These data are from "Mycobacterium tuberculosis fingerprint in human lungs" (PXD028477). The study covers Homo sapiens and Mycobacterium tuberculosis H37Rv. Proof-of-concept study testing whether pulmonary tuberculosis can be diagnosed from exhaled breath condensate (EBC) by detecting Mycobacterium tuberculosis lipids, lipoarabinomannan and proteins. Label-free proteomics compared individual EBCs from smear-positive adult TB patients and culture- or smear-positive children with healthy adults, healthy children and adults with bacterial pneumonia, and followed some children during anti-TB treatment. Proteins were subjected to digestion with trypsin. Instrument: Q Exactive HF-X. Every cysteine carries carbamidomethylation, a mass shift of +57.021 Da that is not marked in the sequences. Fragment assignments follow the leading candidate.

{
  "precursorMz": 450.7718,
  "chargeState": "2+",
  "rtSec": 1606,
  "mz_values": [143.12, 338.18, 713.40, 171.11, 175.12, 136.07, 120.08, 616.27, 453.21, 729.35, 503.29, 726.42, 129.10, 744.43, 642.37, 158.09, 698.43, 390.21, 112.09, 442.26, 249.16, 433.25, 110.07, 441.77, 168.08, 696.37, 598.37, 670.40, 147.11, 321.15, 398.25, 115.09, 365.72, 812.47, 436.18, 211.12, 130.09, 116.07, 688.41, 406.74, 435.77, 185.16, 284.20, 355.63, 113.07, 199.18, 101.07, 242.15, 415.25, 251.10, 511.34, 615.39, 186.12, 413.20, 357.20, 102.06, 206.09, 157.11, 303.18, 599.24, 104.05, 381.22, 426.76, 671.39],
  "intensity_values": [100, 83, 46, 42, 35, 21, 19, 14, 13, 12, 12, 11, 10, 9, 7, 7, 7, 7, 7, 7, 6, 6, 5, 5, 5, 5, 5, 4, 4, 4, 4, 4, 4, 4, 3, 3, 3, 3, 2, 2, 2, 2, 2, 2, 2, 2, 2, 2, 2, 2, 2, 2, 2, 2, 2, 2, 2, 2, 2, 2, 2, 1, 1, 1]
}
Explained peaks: y1 +R (175.12), y2 +Q (303.18), y3 +S (390.21), y4 +L (503.29), y6(2+) +AR (365.72), y7(2+) +V (415.25), b2 +AV (171.11), b3 +A (242.15), b4 +R (398.25), b5 +L (511.34), b6 +S (598.37), b7 +Q (726.42), y1-H2O (157.11), y1-NH3 (158.09), y5-NH3 (642.37), y6-NH3 (713.40), y6-NH3(2+) (357.20), y7-NH3 (812.47), y7-NH3(2+) (406.74), b4-NH3 (381.22), a2 (143.12), a7 (698.43), precursor-H2O(2+) (441.77), precursor-NH3(2+) (442.26), imm(Q) (101.07), imm(R-NH3) (112.09)
Top candidate: AVARLSQR
Certainty: 99%
Precursor mass error: -1.2 ppm | Explained intensity: 55% | Precursor neutral mass: 899.529 Da | Peptide ends: one end was not made by the enzyme